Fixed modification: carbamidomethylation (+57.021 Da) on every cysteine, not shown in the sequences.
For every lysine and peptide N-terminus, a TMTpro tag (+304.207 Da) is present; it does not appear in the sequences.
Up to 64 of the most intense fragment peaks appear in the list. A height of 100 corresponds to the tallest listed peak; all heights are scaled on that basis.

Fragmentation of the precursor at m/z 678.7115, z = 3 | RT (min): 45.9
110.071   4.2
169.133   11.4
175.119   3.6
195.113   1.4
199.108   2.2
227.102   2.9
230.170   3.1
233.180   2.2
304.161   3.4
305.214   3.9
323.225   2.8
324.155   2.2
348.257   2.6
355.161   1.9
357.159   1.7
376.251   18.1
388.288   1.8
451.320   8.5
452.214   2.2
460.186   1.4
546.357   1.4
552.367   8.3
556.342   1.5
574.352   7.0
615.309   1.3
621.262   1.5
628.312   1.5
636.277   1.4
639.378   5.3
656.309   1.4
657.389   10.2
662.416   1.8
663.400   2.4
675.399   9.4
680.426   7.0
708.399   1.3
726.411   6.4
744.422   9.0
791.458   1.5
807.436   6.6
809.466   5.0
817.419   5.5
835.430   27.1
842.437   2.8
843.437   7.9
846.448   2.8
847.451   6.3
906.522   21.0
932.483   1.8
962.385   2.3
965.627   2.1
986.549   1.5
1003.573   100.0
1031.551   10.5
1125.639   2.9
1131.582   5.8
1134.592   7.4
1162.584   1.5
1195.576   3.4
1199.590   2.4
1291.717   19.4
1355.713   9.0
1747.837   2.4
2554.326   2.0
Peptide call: APTTCPVPPEQTK
Assignment confidence: near certain, 99%
Mods: only the fixed ones; Precursor error: +0.7 ppm; Cleavages seen: 11 of 12; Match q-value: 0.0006; Source protein: Serine/threonine-protein kinase MRCK alpha (Cdc42bpa, O54874); Protein positions: 1058-1070; Organism: Rattus norvegicus; Stretches of unproven order: P2-T3
Peak assignments:
mz,ion
195.113,int. PP
199.108,int. PT
227.102,int. PE
305.214,tag ion
324.155,int. PPE
348.257,a1
355.161,int. PEQ
357.159,int. CPV
376.251,b1
451.320,y1
452.214,int. PPEQ
460.186,int. PTTC
546.357,a3
552.367,y2
556.342,b3-H2O
574.352,b3
656.309,int. PTTCPV
657.389,b4-H2O
662.416,y3-H2O
663.400,y3-NH3
675.399,b4
680.426,y3
791.458,y4-H2O
807.436,a5
809.466,y4
817.419,b5-H2O
835.430,b5
906.522,y5
932.483,b6
986.549,y6-NH3
1003.573,y6
1031.551,b7

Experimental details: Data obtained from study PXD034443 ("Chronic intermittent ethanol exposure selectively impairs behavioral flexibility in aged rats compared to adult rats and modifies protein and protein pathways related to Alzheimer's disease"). Organism: Rattus norvegicus. Recorded for this sample: material: hippocampus; time: aged (70 weeks old at start); tmt mix: ethanol gavage and water gavage rats; fraction: 24. The digest was prepared with trypsin. What were the spectra measured on? Q Exactive HF.